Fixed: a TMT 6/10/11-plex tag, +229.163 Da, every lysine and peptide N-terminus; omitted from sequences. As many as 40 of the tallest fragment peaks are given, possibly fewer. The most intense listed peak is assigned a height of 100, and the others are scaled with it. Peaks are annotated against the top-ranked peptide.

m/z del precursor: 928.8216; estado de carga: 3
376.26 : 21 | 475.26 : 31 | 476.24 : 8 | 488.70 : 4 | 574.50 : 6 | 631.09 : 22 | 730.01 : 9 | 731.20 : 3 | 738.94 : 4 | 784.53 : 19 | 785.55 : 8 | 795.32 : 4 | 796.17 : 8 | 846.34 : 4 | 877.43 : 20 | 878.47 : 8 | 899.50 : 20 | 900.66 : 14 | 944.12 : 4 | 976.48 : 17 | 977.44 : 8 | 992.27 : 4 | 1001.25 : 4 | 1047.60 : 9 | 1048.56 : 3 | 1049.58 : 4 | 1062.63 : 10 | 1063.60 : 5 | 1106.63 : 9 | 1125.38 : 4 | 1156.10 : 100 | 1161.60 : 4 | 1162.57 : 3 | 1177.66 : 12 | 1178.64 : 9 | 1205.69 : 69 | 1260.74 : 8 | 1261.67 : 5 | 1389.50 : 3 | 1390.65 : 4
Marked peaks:
  376.26 y1
  475.26 y2
  476.24 y2 isotope
  574.50 y3
  631.09 b10^2+
  730.01 b12-18^2+
  738.94 b12^2+
  784.53 y5
  785.55 y5 isotope
  795.32 b13-18^2+
  877.43 b6
  878.47 b6 isotope
  899.50 y6
  900.66 y6 isotope
  976.48 b7
  977.44 b7 isotope
  1047.60 b8
  1048.56 b8 isotope
  1049.58 b17^2+
  1062.63 y7
  1063.60 y7 isotope
  1161.60 b9
  1162.57 b9 isotope
  1177.66 y8
  1178.64 y8 isotope
  1260.74 b10
  1261.67 b10 isotope
Match: EGNYAIVANVESMDYDPLVVK [almost certain]
Theoretical neutral mass: 2783.4457 Da
Precursor error: -1.0 ppm
Explained intensity: 57%
Bond coverage: 14 of 20
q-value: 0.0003
Protein's organism: Homo sapiens

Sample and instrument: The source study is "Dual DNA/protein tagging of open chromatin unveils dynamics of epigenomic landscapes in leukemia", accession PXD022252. Source organism: Homo sapiens. Conditions of this sample: material: nuclear lysate; extract: streptavidin enrichment of biotin-tagged chromatin proteins. The protein sample was treated with trypsin for digestion. Spectra from LTQ Orbitrap, fragmentation method CID. Expect fragment mass errors of up to 0.5 m/z.